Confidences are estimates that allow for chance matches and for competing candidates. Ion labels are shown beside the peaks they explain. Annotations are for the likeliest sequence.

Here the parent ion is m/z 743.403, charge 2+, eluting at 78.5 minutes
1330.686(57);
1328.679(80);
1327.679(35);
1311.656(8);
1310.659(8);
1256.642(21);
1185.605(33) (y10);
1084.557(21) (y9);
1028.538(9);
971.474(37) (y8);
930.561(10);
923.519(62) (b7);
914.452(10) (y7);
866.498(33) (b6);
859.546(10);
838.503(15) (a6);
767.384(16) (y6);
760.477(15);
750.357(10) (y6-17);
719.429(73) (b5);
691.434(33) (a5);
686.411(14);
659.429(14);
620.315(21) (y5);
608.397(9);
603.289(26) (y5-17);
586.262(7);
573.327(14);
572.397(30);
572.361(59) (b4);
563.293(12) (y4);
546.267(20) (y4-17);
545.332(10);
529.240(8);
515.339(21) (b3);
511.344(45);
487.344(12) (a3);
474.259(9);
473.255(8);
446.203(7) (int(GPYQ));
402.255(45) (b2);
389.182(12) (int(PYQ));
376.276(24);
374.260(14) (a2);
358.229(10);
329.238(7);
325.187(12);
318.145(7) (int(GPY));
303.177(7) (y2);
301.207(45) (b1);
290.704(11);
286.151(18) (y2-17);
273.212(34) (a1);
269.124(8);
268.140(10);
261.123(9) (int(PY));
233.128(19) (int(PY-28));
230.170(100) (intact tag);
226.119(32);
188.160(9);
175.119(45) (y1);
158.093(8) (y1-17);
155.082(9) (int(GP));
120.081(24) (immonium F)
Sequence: [TMT6plex]-ATLGFFGPYQR (confidence 99%)
Modified residues: a TMT 6/10/11-plex tag on the N-terminus | Elemental formula: C68[13C]4H105N16[15N]O17 | Calculated monoisotopic mass: 1484.7979 Da | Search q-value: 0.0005 | Taxon: Drosophila melanogaster | Order not fixed by the main ion series: P8-Y9

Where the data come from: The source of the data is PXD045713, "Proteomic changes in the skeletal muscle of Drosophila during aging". Species of origin: Drosophila melanogaster. Conditions of this sample: run type: fraction series; strain: w1118; material: thorax (skeletal muscle), male; mixed conditions: age 1 week and 8 weeks; fraction: 15. Proteolysis: trypsin. Fragment spectra were generated by HCD and measured on Orbitrap Fusion.